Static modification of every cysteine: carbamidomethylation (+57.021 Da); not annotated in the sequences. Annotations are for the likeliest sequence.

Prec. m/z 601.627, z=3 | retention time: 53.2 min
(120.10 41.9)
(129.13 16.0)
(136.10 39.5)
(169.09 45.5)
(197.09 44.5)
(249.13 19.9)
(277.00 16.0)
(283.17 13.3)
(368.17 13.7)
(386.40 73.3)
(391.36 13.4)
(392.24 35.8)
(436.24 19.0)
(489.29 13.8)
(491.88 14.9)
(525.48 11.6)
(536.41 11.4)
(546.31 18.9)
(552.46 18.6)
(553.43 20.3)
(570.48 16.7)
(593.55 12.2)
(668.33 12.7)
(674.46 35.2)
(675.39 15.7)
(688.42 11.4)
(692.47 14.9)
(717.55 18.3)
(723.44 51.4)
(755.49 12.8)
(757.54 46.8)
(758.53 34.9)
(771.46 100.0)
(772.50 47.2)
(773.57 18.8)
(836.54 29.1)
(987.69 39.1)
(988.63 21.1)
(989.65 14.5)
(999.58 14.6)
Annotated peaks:
489.29: y4
674.46: y6 +AN
771.46: y7 +P
386.40: y7 2+
570.48: b5
552.46: b5-H2O
553.43: b5-NH3
717.55: b6 or y13 2+
120.10: F immonium
675.39: y6 isotope
772.50: y7 isotope
Hits:
  QLQTVFEDAPANAENR | 0.90
Monoisotopic mass: 1801.8595 Da | Bonds covered: 4 of 15 | Order taken from the database: Q1-V5, F6-A9, A11-N12, A13-R16

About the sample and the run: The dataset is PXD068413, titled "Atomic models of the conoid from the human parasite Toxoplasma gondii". The specimen is from Toxoplasma gondii. The digestion used trypsin. These spectra were measured on Orbitrap Eclipse. Fragment tolerance: 0.5 m/z.